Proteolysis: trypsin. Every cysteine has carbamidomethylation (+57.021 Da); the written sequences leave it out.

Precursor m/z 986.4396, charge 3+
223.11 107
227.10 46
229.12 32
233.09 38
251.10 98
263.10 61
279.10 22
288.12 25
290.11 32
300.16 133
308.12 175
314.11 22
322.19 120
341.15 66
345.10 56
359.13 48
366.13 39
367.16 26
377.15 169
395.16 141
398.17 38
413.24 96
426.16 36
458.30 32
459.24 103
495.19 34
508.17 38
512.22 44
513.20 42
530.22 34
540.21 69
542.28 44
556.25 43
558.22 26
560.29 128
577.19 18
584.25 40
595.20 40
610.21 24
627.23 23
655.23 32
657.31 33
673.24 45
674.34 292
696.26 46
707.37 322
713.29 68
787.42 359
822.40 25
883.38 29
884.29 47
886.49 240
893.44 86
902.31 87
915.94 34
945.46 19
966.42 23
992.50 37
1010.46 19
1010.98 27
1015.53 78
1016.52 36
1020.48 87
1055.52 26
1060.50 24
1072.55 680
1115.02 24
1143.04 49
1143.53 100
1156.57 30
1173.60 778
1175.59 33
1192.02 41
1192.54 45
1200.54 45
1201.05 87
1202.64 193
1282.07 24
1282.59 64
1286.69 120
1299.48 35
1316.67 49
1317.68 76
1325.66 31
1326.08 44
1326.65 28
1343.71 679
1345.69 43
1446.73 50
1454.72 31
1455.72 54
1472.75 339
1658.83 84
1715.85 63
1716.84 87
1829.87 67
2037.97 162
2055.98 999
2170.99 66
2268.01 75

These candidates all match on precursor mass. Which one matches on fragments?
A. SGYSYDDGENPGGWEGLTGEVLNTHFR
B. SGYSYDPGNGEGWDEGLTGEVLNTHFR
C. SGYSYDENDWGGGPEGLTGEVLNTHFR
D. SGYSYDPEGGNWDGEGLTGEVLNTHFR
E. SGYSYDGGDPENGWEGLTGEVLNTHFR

(E)

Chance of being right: 99%
Matched peaks:
mz,ion
322.19,y2
459.24,y3
560.29,y4
674.34,y5
787.42,y6
886.49,y7
1015.53,y8
1072.55,y9
1173.60,y10
1286.69,y11
1343.71,y12
1472.75,y13
1658.83,y14
1715.85,y15
1829.87,y16
2055.98,y18
2170.99,y19
1143.04,y21^2+
1200.54,y22^2+
1282.07,y23^2+
308.12,b3
395.16,b4
558.22,b5
673.24,b6
902.31,b9
1299.48,b13
542.28,y4-H2O
657.31,y5-NH3
1055.52,y9-NH3
1156.57,y10-NH3
1454.72,y13-H2O
1455.72,y13-NH3
2037.97,y18-H2O
2268.01,y21-NH3
1192.02,y22-NH3^2+
290.11,b3-H2O
377.15,b4-H2O
540.21,b5-H2O
655.23,b6-H2O
884.29,b9-H2O
367.16,a4
223.11,int. YS-CO
227.10,int. PE
229.12,int. EV
233.09,int. YS-H2O
251.10,int. YS
279.10,int. YD
288.12,int. TGE
300.16,int. EGL
341.15,int. PEN
345.10,int. DGGD
366.13,int. SYD
398.17,int. PENG
584.25,int. PENGW
713.29,int. PENGWE
1201.05,y22^2+ M+1